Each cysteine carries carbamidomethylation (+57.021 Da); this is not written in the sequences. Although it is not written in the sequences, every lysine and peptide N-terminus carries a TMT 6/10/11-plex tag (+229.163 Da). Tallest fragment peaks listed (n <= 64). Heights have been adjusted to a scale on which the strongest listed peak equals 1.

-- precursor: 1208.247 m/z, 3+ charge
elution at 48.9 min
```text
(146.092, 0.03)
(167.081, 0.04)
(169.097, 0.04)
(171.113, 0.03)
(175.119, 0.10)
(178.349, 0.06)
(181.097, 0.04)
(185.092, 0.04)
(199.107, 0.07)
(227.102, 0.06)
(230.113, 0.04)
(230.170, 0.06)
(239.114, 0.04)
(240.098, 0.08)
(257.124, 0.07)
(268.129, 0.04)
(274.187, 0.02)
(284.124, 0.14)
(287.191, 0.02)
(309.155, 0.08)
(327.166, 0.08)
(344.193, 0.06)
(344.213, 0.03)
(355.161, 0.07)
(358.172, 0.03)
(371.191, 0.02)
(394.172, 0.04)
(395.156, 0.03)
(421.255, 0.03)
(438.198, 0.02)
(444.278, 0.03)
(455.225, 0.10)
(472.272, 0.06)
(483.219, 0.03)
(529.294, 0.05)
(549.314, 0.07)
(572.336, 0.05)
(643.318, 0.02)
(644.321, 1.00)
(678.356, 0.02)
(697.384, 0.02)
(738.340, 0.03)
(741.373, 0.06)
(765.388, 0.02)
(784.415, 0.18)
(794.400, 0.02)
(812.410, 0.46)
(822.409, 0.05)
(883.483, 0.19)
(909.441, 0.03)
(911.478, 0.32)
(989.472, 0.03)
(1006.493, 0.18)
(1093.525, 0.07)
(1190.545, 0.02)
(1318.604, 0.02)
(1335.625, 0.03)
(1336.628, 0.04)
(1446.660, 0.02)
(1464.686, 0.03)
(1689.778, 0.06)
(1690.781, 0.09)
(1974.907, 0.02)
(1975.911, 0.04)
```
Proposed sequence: GGQGDPAVPTQQPADPSTPEQQNSPSGSEQFVR
Chance of being right: 0.99
Other candidates: none
Modified residues: only the fixed ones | Calculated mass: 3621.7135 Da | Source protein: Zinc finger protein 185 (ZNF185, O15231) | Neutral mass: 3621.719 Da | Order not fixed by the main ion series: P9-D15, P16-T18, P19-Q21, Q22-N23
Assignments: 167.081 int(PS-H2O), 169.097 int(PA), 171.113 int(AV), 175.119 y1, 181.097 int(PT-H2O), 185.092 int(PS), 199.107 int(PT), 227.102 int(PE), 230.113 int(TQ), 230.170 intact tag, 257.124 int(QQ), 274.187 y2, 284.124 int(DPA), 287.191 b1, 309.155 int(PTQ-H2O), 327.166 int(PTQ), 344.213 b2, 355.161 int(PEQ), 358.172 int(TQQ), 421.255 y3, 444.278 a3, 455.225 y8++, 472.272 b3, 483.219 int(PEQQ), 529.294 b4, 549.314 y4, 644.321 b5, 678.356 y5, 741.373 b6, 765.388 y6, 784.415 a7, 794.400 b7-H2O, 812.410 b7, 822.409 y7, 883.483 a8, 909.441 y8, 911.478 b8, 989.472 y9-NH3, 1006.493 y9, 1093.525 y10, 1190.545 y11-NH3, 1318.604 y12-NH3, 1335.625 y12, 1336.628 y12 isotope, 1446.660 y13-NH3, 1689.778 y15, 1690.781 y15 isotope, 1974.907 y18, 1975.911 y18 isotope

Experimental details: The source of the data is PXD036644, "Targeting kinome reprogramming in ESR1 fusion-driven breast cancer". Species listed for the study: Homo sapiens and Mus musculus. Sample conditions: material: patient-derived xenograft tumor; clinical group: ER-positive breast cancer; fraction: 05. The peptides come from proteins digested with trypsin. Setup: LTQ Orbitrap, HCD.